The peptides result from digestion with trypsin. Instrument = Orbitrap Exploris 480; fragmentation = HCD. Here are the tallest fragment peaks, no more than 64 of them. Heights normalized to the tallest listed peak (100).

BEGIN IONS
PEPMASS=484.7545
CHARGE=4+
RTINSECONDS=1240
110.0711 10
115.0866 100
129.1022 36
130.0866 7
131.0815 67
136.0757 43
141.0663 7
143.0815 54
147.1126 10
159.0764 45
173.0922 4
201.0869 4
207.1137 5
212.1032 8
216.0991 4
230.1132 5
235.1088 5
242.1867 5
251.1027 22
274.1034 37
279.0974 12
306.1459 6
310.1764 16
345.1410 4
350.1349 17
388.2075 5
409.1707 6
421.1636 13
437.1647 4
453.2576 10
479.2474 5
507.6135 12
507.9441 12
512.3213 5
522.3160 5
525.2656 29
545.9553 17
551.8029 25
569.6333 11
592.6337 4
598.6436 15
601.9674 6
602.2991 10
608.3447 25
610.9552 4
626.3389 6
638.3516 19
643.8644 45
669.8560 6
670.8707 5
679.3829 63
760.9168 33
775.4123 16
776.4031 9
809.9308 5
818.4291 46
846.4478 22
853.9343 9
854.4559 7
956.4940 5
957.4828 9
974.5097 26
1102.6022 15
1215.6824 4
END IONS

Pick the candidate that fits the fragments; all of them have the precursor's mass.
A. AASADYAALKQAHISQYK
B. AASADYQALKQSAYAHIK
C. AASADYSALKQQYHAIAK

Option A. Series b and y, matched ions: 23 for A, 12 for B and 12 for C.

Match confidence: 99%
Interpreted peaks:
- 110.0711: immonium H
- 115.0866: a2
- 129.1022: y1-H2O
- 130.0866: y1-NH3
- 131.0815: internal AS-CO
- 136.0757: immonium Y
- 141.0663: internal AS-H2O
- 143.0815: b2
- 147.1126: y1
- 159.0764: internal AS
- 207.1137: internal YA-CO
- 212.1032: b3-H2O
- 216.0991: internal SQ
- 230.1132: b3
- 235.1088: internal YA
- 242.1867: internal LK
- 251.1027: internal DY-CO
- 274.1034: internal SAD
- 279.0974: internal DY
- 306.1459: internal YAA
- 310.1764: y2
- 345.1410: internal ASAD
- 350.1349: internal ADY
- 388.2075: y6 2+
- 437.1647: internal SADY
- 453.2576: y12 3+
- 479.2474: y8-NH3 2+
- 507.6135: y13 3+
- 507.9441: y13 3+ isotope
- 525.2656: y4
- 545.9553: y14 3+
- 551.8029: y9 2+
- 569.6333: y15 3+
- 598.6436: y16 3+
- 608.3447: y10 2+
- 638.3516: y5
- 643.8644: y11 2+
- 670.8707: y12-NH3 2+
- 679.3829: y12 2+
- 760.9168: y13 2+
- 775.4123: y6
- 818.4291: y14 2+
- 846.4478: y7
- 956.4940: y8-H2O
- 957.4828: y8-NH3
- 974.5097: y8
- 1102.6022: y9
- 1215.6824: y10